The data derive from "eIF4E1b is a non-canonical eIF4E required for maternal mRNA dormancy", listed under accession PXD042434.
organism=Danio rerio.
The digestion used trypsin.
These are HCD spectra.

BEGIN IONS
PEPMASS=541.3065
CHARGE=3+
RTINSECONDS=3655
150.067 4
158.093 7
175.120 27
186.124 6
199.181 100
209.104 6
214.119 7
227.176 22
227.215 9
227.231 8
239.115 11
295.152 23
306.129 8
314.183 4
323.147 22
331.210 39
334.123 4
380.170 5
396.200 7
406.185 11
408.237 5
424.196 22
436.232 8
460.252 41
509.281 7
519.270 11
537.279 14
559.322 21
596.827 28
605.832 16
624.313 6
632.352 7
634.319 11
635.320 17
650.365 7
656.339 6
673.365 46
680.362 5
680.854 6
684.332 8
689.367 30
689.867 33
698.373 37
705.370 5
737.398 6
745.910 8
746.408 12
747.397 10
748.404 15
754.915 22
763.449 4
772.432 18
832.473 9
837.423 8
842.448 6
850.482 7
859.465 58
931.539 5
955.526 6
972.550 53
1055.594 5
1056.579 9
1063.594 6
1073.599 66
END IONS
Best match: LLGGAHTLSVNVEGVR
Confidence: secure, 99%
Modified residues: none | Precursor error: +1.8 ppm | Intensity explained: 76% | Cleavages seen: 12 of 15 | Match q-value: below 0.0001 | Protein: 54 kDa nucleoporin (nup54, A0A8M9PCH0) | Residues: 300-315 | Measured neutral mass: 1620.898 Da | Stretches of unproven order: G3-A5, G14-V15
Fragment annotation: 199.181 [a2] | 1073.599 [y10] | 859.465 [y8] | 972.550 [y9] | 673.365 [y6] | 460.252 [y4] | 331.210 [y3] | 698.373 [y14++] | 689.867 [y14-H2O++ isotope] | 689.367 [y14-H2O++] | 596.827 [y11-H2O++] | 175.120 [y1] | 227.176 [b2] | 754.915 [y15++] | 323.147 [GGAH internal] | 559.322 [y5] | 772.432 [y7] | 605.832 [y11++] | 746.408 [y15-NH3++] | 239.115 [HT internal] | 832.473 [b9-H2O] | 1056.579 [y10-NH3] | 745.910 [y15-H2O++] | 850.482 [b9] | 214.119 [VN internal] | 650.365 [b7] | 158.093 [y1-NH3] | 632.352 [b7-H2O] | 186.124 [VN-CO internal] | 209.104 [AH internal] | 656.339 [y6-NH3] | 955.526 [y9-NH3] | 1063.594 [b11] | 931.539 [b10-H2O] | 1055.594 [y10-H2O] | 314.183 [y3-NH3] | 763.449 [b8]